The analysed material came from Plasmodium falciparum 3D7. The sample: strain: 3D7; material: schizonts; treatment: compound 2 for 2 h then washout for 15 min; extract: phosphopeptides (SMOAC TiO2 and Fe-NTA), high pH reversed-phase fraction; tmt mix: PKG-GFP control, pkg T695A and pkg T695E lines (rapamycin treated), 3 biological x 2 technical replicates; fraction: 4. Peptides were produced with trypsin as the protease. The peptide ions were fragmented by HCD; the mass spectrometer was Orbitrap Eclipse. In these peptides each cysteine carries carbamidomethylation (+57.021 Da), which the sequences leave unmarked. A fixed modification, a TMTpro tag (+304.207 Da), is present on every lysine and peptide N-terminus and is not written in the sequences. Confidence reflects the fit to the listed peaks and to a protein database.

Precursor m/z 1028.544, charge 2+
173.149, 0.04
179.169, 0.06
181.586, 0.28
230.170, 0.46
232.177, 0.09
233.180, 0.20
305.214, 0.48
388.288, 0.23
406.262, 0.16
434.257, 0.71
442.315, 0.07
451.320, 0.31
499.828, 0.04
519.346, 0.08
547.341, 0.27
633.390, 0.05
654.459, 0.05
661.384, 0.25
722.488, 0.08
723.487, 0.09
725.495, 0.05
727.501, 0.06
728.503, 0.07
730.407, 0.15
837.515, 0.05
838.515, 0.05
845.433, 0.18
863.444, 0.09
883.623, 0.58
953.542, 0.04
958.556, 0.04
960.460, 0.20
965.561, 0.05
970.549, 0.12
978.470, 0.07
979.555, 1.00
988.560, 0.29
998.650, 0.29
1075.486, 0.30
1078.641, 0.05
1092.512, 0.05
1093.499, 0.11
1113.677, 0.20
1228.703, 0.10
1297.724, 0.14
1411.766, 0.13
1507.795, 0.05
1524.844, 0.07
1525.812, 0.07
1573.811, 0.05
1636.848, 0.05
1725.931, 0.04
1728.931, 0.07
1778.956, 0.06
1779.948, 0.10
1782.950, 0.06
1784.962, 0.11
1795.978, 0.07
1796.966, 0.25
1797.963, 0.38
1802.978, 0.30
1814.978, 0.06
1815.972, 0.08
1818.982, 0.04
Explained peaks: 451.320 y1, 883.623 y2, 998.650 y3, 1113.677 y4, 1228.703 y5, 434.257 b1, 547.341 b2, 661.384 b3, 1297.724 y6-98, 1411.766 y7-98, 1524.844 y8-98, 730.407 b4-98, 845.433 b5-98, 960.460 b6-98, 1075.486 b7-98, 1507.795 b8-98, 406.262 a1, 519.346 a2, 633.390 a3, 979.555 parent-98^2, 305.214 cleaved tag
Peptide call: ELNS(+79.97)DDDKK (very strong, 99%)
Modified residues: phosphorylation on S4
Formula: C66[13C]21H146N15[15N]6O32P
Explained intensity: 55%
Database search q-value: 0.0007
Source protein: Serine/arginine-rich splicing factor 4 (PF3D7_1022400, Q8IJI0)
Residues: 374-382
Taxon: Plasmodium falciparum
Neutral mass: 2055.073 Da
Order not fixed by the main ion series: none